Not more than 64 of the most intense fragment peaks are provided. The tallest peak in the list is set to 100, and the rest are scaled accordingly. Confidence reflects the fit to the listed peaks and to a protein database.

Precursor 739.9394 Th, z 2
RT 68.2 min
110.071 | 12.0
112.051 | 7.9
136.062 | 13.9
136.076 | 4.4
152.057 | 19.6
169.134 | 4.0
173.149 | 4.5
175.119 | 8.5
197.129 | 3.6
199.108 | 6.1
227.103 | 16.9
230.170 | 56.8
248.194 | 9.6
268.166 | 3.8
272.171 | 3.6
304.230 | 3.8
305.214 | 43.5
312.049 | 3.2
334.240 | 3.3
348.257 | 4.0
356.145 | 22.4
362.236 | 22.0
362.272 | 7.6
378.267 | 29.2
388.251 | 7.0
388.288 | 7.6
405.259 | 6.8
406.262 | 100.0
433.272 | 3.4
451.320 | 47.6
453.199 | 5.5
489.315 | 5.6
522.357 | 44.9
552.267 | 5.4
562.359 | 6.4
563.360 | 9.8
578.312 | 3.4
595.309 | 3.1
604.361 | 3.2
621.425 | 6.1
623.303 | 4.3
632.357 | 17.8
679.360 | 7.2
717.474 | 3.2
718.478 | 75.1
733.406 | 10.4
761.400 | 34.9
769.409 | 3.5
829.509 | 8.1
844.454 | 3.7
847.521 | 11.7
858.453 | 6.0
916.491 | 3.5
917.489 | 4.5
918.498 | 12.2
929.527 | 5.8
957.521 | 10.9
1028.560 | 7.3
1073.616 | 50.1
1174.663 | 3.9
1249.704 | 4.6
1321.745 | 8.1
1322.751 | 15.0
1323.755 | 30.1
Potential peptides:
- [TMTpro]-TPEEPVAK[TMTpro] 99%
Chemical formula: C54[13C]14H113N11[15N]4O20
Mass error: +0.3 ppm
Matched intensity: 63%
Bond coverage: 6 of 7
Protein match: Zinc finger protein 512B (ZNF512B, Q96KM6)
Protein positions: 852-859
Neutral mass: 1477.864 Da
Residues whose order the peaks leave open: P2-E3
Peak identities:
ion	m/z
int PV-CO	169.134
int PV	197.129
int PE-CO	199.108
int PE	227.103
int PVA	268.166
whole tag	305.214
int PEE	356.145
a1	378.267
b1	406.262
y1	451.320
int PEEP	453.199
y2	522.357
int PEEPV	552.267
a3	604.361
y3	621.425
int PEEPVA	623.303
b3	632.357
y4	718.478
a4	733.406
b4	761.400
y5-H2O	829.509
y5	847.521
b5	858.453
a6	929.527
b6	957.521
b7	1028.560
y7	1073.616

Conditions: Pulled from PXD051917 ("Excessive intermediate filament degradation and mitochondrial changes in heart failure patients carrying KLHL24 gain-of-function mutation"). The sample was prepared from Homo sapiens. Digestion of the proteins employed trypsin. Tandem mass spectra were obtained on Orbitrap Exploris 480 by means of HCD fragmentation.